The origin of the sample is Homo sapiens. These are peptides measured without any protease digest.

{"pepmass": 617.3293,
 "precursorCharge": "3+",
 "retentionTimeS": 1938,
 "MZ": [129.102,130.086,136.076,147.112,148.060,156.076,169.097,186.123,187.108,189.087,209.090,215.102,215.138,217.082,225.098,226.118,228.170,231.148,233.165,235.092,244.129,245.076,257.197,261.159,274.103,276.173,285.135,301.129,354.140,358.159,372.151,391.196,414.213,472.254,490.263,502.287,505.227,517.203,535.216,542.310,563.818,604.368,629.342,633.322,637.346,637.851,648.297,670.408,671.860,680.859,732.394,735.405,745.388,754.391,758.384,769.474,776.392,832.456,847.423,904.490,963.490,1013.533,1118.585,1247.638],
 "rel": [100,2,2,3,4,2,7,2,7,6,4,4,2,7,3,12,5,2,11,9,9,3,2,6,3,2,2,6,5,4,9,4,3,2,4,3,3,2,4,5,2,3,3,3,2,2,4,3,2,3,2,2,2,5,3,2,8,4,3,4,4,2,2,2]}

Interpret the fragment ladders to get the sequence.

Precursor m/z 617.3293, charge 3+, neutral mass 1848.966 Da.

y ions in order from the C-terminus, measured from water plus a proton (19.018):
y1 148.060: +129.042 = E
y2 235.092: +87.032 = S
y3 372.151: +137.059 = H
y4 535.216: +163.065 = Y
y5 648.297: +113.081 = L/I
y6 776.392: +128.095 = K
y7 904.490: +128.098 = K
y9 1118.585: +214.095 = a gap that may be D + V (this step gives no order)
y10 1247.638: +129.053 = E
End of the y ladder to MH+: 602.34 = an open gap

The b ions, taken from the N-terminus, build up from a proton (1.007):
b2 215.102: +214.095 = a gap that may be D + V (this step gives no order)
b4 490.263: +275.161 = a gap that may be F + K (this step gives no order)
b6 732.394: +242.131 = a gap that may be E + L/I, or K + N (this step gives no order)
b7 847.423: +115.029 = D

Across the two ladders, b 490.263 to the complement of y 1247.638: 113.08 = L/I
Across the two ladders, b 847.423 to the complement of y 904.490: 99.07 = V

What the steps support is [gap 214.095][gap 275.161]LEDVKKLYHSE; they leave the rest open. Each L may be isoleucine.

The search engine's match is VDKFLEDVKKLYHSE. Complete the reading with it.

- VD: calculated 214.095, observed 214.095
- KF: calculated 275.163, observed 275.161
The peptide's calculated mass is 1848.962 Da.

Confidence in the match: 0.99
Fragment matches:
mz,ion
136.076,imm Y
148.060,y1
187.108,a2
215.102,b2
217.082,y2-H2O
235.092,y2
354.140,y3-H2O
358.159,int(LED)
372.151,y3
391.196,int(DKF)
414.213,int(LYH)
472.254,b4-H2O
490.263,b4
502.287,y8^2
505.227,int(FLED)
517.203,y4-H2O
535.216,y4
542.310,int(KLYH)
648.297,y5
671.860,y11-H2O^2
680.859,y11^2
732.394,b6
745.388,y12-H2O^2
754.391,y12^2
758.384,y6-H2O
776.392,y6
847.423,b7
904.490,y7
1118.585,y9
1247.638,y10